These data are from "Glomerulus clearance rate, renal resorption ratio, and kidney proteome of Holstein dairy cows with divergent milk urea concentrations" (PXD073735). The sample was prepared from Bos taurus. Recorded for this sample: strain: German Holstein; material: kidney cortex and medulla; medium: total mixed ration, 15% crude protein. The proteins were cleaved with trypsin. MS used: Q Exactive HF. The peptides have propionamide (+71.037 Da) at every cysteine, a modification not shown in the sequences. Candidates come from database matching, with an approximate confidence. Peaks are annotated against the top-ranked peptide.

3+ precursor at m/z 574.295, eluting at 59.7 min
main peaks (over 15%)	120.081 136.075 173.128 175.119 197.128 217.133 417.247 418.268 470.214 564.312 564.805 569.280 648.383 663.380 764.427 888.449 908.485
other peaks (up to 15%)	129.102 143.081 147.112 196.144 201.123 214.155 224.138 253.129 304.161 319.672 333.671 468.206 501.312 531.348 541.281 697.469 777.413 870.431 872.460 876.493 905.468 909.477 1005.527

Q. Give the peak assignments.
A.
mz,ion
564.312,y4
663.380,y5
569.280,b5
175.119,y1
120.081,F immonium
417.247,y3
470.214,b4
908.485,y8
197.128,int. VP
764.427,y6
173.128,int. TV-CO
333.671,b6²⁺
201.123,int. TV
304.161,y2
870.431,b8

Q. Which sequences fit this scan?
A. GFHQVPFGSTVFIER, 0.90

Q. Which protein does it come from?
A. Glutamine--tRNA ligase (QARS1, Q3MHH4), residues 602 to 616.

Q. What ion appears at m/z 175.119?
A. Ion y1 is the peak at m/z 175.119: the last residue (R), charge 1+.

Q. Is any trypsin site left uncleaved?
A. No site was missed.